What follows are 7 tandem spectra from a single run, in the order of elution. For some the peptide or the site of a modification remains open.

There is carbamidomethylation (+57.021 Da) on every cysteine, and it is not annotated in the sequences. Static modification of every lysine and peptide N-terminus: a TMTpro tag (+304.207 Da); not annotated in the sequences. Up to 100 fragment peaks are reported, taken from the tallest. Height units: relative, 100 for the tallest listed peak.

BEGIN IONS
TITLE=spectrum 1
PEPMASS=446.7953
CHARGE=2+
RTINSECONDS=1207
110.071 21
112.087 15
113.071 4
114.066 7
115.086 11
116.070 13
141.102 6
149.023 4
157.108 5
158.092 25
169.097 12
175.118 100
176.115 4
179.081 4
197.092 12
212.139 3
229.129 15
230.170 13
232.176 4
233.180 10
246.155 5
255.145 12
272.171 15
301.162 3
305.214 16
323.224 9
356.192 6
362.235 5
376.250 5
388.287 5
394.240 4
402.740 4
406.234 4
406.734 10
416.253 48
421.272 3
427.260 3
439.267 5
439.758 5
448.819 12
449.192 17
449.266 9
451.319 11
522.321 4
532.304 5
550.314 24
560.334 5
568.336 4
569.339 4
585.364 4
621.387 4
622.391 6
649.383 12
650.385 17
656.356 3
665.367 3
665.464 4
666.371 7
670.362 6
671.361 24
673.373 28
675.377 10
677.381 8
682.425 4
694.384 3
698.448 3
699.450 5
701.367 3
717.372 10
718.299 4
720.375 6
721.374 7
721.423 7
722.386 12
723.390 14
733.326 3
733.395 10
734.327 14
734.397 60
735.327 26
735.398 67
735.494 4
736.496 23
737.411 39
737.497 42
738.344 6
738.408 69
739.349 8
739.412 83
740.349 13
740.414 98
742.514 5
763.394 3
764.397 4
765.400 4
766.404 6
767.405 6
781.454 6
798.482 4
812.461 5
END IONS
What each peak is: no ion series assigned
Candidates, best first: unassigned

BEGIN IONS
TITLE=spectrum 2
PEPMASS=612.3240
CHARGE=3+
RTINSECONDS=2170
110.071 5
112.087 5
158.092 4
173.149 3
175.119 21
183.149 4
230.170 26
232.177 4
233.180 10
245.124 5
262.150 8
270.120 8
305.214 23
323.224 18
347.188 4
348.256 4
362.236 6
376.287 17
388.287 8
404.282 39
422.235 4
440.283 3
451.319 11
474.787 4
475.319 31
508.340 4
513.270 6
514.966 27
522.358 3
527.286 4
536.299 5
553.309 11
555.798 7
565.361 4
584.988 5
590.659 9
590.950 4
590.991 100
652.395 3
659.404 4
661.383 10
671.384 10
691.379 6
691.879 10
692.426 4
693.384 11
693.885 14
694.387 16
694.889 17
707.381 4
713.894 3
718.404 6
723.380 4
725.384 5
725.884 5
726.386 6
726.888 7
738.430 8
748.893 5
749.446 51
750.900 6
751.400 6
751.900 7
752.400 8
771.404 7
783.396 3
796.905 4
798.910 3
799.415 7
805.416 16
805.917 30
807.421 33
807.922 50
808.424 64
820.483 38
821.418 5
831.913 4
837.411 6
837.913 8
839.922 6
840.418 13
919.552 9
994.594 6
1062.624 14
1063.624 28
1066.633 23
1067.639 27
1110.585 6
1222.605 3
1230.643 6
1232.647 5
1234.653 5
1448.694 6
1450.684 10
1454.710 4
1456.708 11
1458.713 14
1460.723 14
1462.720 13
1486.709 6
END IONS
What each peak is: no ion series assigned
Candidates, best first: unknown

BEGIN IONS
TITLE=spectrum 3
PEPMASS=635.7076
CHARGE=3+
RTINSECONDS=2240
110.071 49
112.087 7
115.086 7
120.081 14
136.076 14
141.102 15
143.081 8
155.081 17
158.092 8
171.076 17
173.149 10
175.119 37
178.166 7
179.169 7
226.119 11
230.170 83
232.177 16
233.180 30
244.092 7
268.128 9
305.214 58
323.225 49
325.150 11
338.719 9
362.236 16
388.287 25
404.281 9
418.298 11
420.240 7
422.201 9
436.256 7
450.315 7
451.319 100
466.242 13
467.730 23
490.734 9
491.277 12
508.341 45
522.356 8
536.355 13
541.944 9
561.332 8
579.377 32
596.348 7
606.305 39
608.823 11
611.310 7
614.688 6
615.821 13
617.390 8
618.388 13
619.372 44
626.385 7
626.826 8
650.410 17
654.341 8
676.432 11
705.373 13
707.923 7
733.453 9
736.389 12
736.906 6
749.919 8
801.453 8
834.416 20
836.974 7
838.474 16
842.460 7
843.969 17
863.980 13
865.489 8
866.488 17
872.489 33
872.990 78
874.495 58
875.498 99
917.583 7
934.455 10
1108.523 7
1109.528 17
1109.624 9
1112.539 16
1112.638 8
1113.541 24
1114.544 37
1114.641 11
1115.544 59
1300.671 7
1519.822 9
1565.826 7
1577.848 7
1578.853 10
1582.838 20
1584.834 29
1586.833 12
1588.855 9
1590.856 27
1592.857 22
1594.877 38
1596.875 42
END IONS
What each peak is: {"451.319": "y1 +K", "536.355": "y4^2 +TSK", "650.410": "y6^2 +VE", "707.923": "y7^2 +D", "362.236": "b1 +G", "491.277": "b2 +E", "606.305": "b3 +D", "705.373": "b4 +V", "834.416": "b5 +E", "305.214": "whole tag"}
Candidates, best first:
1. GEDVETSKK (0.80)

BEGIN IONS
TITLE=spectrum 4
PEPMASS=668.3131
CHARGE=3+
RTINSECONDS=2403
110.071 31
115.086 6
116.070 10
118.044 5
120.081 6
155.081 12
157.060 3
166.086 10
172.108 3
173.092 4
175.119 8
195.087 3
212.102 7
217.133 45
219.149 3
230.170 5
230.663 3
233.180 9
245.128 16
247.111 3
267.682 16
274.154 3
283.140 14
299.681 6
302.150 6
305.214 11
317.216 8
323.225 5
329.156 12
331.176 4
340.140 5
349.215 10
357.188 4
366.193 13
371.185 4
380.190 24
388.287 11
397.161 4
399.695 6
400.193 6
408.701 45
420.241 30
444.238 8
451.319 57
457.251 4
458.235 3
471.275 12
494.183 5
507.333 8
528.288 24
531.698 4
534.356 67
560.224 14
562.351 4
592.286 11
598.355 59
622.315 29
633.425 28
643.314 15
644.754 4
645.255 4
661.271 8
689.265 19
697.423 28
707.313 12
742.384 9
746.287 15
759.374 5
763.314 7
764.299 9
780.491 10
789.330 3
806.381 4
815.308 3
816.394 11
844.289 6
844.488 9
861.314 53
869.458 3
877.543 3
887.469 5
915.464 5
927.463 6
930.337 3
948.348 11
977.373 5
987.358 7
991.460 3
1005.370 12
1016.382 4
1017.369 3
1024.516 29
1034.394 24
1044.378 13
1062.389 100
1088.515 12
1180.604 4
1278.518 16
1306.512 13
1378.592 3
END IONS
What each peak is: no ion series assigned
Candidates, best first: none found

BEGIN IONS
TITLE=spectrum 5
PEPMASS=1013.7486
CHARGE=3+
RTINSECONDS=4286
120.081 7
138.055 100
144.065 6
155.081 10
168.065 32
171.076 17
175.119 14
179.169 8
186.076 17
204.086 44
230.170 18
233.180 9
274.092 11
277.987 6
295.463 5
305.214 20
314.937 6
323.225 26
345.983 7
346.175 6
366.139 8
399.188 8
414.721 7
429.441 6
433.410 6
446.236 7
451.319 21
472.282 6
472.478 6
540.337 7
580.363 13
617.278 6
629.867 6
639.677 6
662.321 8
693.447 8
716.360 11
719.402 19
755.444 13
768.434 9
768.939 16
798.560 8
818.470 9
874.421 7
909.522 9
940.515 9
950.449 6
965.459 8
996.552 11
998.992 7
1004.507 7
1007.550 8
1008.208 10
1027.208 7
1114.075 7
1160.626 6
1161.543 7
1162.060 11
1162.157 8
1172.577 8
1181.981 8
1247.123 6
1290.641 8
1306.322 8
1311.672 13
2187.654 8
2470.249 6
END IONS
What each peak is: no ion series assigned
Candidates, best first: not identified

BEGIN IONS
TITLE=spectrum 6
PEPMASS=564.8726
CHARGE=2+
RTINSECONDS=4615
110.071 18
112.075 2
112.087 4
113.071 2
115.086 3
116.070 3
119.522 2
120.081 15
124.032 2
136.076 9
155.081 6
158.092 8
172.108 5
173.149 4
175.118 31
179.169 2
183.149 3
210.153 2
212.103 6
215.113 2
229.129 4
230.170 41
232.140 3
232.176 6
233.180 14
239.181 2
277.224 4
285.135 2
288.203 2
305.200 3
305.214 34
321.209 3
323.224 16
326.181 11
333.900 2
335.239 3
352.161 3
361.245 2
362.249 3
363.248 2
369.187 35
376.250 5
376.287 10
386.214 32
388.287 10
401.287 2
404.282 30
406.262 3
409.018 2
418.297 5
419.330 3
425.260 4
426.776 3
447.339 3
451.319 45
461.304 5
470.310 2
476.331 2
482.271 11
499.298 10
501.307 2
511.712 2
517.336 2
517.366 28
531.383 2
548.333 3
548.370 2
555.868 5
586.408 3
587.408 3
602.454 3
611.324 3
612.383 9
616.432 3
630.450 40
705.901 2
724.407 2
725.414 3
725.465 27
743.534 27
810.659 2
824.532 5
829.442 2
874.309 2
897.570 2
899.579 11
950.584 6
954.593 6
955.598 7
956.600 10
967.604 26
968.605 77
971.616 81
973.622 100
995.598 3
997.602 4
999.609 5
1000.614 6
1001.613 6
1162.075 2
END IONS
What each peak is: {"175.118": "y1 +R", "232.140": "y2 +G", "386.214": "y4 +PG", "499.298": "y5 +L", "612.383": "y6 +I", "725.465": "y7 +L", "404.282": "b1 +V", "517.366": "b2 +L", "630.450": "b3 +I", "743.534": "b4 +L", "158.092": "y1-17", "215.113": "y2-17", "369.187": "y4-17", "482.271": "y5-17", "376.287": "a1", "602.454": "a3", "555.868": "precursor-18^2", "212.103": "internal PGG", "112.087": "immonium R-17", "305.214": "whole tag"}
Candidates, best first:
1. VLILPGGR (0.85)
Mods: only the fixed ones; Error: -4.0 ppm; Order not fixed by the main ion series: P5-G6

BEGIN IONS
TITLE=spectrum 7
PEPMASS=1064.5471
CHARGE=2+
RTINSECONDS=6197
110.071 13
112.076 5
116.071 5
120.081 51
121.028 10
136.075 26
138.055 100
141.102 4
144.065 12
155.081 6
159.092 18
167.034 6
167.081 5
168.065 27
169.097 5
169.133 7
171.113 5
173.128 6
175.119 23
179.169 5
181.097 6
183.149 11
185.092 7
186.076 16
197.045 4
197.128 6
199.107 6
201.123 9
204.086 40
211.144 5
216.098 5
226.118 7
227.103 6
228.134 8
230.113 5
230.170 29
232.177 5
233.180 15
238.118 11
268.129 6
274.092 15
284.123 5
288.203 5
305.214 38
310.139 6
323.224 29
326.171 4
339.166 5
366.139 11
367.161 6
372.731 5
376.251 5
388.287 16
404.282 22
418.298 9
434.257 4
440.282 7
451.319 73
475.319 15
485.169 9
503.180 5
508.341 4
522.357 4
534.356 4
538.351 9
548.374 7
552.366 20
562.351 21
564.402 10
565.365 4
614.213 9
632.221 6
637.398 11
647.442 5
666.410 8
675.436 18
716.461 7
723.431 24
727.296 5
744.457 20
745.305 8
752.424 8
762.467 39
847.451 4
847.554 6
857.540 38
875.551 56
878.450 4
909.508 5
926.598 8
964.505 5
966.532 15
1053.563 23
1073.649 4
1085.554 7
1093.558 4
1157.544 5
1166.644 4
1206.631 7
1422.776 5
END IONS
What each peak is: no ion series assigned
Candidates, best first: no reliable match

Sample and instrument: Material from Homo sapiens was analysed. The proteins were cleaved with trypsin. Spectra were acquired by HCD fragmentation; the instrument was Orbitrap Exploris 480.